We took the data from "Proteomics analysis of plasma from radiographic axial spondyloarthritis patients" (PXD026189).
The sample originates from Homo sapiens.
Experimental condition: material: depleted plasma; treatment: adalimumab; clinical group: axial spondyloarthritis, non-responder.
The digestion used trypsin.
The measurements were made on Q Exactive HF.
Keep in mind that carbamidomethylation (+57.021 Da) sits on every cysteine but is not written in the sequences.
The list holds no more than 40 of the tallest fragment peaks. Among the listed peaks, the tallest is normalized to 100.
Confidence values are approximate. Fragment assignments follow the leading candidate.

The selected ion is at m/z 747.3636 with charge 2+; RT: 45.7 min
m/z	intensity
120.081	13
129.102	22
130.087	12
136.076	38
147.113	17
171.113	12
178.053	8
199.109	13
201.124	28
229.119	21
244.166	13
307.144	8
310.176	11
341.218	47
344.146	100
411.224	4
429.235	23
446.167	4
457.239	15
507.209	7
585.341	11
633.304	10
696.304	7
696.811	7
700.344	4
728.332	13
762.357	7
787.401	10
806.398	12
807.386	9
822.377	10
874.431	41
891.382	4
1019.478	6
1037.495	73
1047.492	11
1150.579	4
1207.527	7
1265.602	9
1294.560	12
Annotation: b3+ = 344.15 | y7+ = 874.43 | imm Y = 136.08 | a2+ = 201.12 | y1-H2O+ = 129.10 | b2+ = 229.12 | y1+ = 147.11 | y3+ = 457.24 | imm F = 120.08 | y1-NH3+ = 130.09 | y4+ = 585.34 | y2+ = 310.18 | y6+ = 787.40 | y10++ = 633.30 | y10+ = 1265.60 | internal DN[Deamidated]IY = 507.21 | b9-H2O+ = 1019.48 | y9+ = 1150.58 | b8-H2O+ = 891.38
Best hit: LDN[Deamidated]IYSSDKFYK - 99%
PTMs: deamidation on N3
Calculated monoisotopic mass: 1492.7086 Da
Error: +2.7 ppm
Bond coverage: 8 of 11
Protein's organism: Homo sapiens
Order taken from the database: L1-D2, I4-Y5, S7-D8